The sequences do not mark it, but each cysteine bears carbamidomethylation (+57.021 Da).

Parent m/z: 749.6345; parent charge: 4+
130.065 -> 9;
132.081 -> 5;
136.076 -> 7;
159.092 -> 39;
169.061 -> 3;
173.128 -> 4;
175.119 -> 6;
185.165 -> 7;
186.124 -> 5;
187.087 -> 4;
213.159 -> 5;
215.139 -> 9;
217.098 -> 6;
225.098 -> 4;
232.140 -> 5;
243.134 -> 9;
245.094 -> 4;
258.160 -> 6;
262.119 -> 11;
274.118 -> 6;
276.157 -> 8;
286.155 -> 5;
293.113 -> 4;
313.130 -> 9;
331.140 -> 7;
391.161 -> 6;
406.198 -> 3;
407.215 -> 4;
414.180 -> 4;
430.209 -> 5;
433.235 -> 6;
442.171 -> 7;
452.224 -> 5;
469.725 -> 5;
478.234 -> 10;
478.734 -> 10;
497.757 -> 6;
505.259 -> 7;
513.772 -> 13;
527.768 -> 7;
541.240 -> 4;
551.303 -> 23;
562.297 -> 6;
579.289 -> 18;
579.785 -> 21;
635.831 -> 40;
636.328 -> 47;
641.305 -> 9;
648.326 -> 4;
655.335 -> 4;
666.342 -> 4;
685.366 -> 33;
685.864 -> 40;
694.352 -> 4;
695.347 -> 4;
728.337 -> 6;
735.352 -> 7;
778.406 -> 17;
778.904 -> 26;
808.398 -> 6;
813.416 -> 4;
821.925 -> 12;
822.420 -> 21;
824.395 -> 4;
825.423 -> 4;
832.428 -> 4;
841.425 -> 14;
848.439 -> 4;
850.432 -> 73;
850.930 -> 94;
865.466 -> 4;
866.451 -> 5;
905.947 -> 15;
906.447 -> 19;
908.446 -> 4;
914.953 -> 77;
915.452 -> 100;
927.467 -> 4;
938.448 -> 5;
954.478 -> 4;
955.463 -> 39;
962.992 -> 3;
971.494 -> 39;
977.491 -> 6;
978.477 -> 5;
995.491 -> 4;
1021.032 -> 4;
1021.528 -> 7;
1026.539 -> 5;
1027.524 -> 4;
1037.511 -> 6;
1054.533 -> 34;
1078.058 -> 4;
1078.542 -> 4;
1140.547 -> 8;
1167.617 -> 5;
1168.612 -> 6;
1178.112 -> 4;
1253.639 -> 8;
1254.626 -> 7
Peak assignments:
y1 +R: 175.12
y2 +G: 232.14
y4 +YR: 551.30
y4^2: 276.16
y7 +LSN: 865.47
y7^2: 433.24
y8^2 +E: 497.76
y9^2 +Y: 579.29
y10^2 +L: 635.83
y11^2 +V: 685.37
y12^2 +W: 778.41
y13^2 +S: 821.93
y14^2 +G: 850.43
y15^2 +E: 914.95
y16^2 +L: 971.49
y17^2 +V: 1021.03
y18^2 +N: 1078.06
y20^2 +SL: 1178.11
b2 +FN: 262.12
b3 +E: 391.16
b5 +IH: 641.31
b6 +S: 728.34
b7 +L: 841.43
b8 +N: 955.46
b8^2: 478.23
b9 +V: 1054.53
b9^2: 527.77
b10 +L: 1167.62
y5-17: 648.33
y6-17: 735.35
y7-17: 848.44
y9-17: 1140.55
y10-17: 1253.64
y15-18^2: 905.95
y15-17^2: 906.45
b2-17: 245.09
b7-17: 824.40
b8-17^2: 469.73
b9-17: 1037.51
a8: 927.47
a9: 1026.54
internal VL-28: 185.17
internal VL: 213.16
internal EI-28: 215.14
internal HS: 225.10
internal EI: 243.13
internal WV-28: 258.16
internal SW: 274.12
internal WV: 286.16
internal YE: 293.11
internal GSW-18: 313.13
internal GSW: 331.14
internal LYE: 406.20
internal GSWV: 430.21
internal HSLN: 452.22
imm(Y): 136.08
imm(W): 159.09
b8^2 iso1: 478.73
y9^2 iso1: 579.79
y10^2 iso1: 636.33
y11^2 iso1: 685.86
y12^2 iso1: 778.90
y13^2 iso1: 822.42
y14^2 iso1: 850.93
y15^2 iso1: 915.45
y17^2 iso1: 1021.53
b10 iso1: 1168.61
Top hit: FNEIHSLNVLEGSWVLYELSNYRGR, probability 99%
PTMs: none | Calculated monoisotopic mass: 2994.4988 Da | Explained intensity: 87% | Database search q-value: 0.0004 | Precursor neutral mass: 2994.509 Da

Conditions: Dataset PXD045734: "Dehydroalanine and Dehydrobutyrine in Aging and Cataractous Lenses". Species sampled: Homo sapiens. Experimental condition: material: lens fiber cells; extract: urea-soluble fraction; lens region: inner nucleus. Protein digestion was performed with trypsin. Mass spectrometer: Q Exactive. Fragmentation method: HCD.